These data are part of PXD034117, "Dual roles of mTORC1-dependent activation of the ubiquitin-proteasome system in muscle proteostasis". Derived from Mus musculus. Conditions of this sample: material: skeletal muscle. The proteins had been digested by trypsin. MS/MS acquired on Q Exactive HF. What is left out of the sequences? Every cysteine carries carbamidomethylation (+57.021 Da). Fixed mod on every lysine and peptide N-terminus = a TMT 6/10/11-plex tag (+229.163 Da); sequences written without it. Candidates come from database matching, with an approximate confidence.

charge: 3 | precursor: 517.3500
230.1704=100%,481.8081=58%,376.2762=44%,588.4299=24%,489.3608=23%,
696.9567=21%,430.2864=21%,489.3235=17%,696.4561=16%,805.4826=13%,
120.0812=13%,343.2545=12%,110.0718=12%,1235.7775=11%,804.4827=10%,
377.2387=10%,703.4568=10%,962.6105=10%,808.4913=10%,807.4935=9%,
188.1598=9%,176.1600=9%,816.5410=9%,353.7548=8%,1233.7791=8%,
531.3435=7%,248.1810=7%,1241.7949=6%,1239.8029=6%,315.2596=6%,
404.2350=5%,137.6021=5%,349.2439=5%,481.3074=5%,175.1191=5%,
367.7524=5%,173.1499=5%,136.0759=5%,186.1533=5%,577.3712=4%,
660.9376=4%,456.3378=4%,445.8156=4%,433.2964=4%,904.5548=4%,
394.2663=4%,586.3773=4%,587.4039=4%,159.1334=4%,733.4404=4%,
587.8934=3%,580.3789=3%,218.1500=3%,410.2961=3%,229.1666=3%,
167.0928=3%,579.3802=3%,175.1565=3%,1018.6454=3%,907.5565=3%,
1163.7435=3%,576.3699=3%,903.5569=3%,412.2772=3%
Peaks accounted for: 230.1704 cleaved tag; 481.8081 b_4++; 376.2762 y_1; 588.4299 y_3; 489.3608 y_2; 120.0812 Imm-F; 377.2387 b_1; 703.4568 y_4; 962.6105 b_4; 816.5410 y_5; 531.3435 b_5++; 349.2439 a_1; 367.7524 b_2++; 586.3773 internal KLD; 587.4039 y_6++
Peptide matches: {"FKLDVLK": 0.99}
Molecular formula: C66[13C]12H131N12[15N]3O16
From protein: TBC1 domain family member 4 (Tbc1d4, Q8BYJ6)
Species: Mus musculus
Neutral mass: 1549.028 Da